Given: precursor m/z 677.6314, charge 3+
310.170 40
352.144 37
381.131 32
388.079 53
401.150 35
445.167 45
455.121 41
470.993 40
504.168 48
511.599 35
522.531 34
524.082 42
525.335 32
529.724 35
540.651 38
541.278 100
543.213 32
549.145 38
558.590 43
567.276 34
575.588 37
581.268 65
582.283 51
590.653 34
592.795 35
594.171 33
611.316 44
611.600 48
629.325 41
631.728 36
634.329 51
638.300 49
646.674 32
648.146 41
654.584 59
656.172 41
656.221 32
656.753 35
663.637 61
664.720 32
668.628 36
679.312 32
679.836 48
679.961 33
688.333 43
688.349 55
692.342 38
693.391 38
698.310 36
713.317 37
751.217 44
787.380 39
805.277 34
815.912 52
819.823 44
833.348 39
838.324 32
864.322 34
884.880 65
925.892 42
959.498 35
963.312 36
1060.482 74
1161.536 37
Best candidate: YVNNDTYTGEWFTHQR
Conf.: 90%
Formula: C91H123N25O29 | Calculated mass: 2029.8919 Da | Bond coverage: 6 of 15 | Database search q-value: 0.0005 | Observed mass: 2029.872 Da
Peak annotations:
310.170 40 ?
352.144 37 ?
381.131 32 ?
388.079 53 ?
401.150 35 ?
445.167 45 ?
455.121 41 ?
470.993 40 ?
504.168 48 ?
511.599 35 ?
522.531 34 ?
524.082 42 ?
525.335 32 ?
529.724 35 ?
540.651 38 ?
541.278 100 y(4)
543.213 32 ?
549.145 38 ?
558.590 43 ?
567.276 34 ?
575.588 37 ?
581.268 65 y(9)^2+
582.283 51 ?
590.653 34 ?
592.795 35 ?
594.171 33 ?
611.316 44 ?
611.600 48 ?
629.325 41 ?
631.728 36 ?
634.329 51 ?
638.300 49 ?
646.674 32 ?
648.146 41 ?
654.584 59 ?
656.172 41 ?
656.221 32 ?
656.753 35 ?
663.637 61 ?
664.720 32 ?
668.628 36 ?
679.312 32 ?
679.836 48 ?
679.961 33 ?
688.333 43 ?
688.349 55 y(5)
692.342 38 ?
693.391 38 ?
698.310 36 ?
713.317 37 y(11)^2+
751.217 44 ?
787.380 39 ?
805.277 34 ?
815.912 52 ?
819.823 44 ?
833.348 39 ?
838.324 32 ?
864.322 34 ?
884.880 65 y(14)^2+
925.892 42 y(15)-NH3^2+
959.498 35 ?
963.312 36 ?
1060.482 74 y(8)
1161.536 37 y(9)

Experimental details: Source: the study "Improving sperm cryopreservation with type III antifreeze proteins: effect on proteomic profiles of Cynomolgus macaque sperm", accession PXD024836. Sample details: organism: Macaca fascicularis; material: sperm. Protease used: trypsin. Acquired on timsTOF Pro.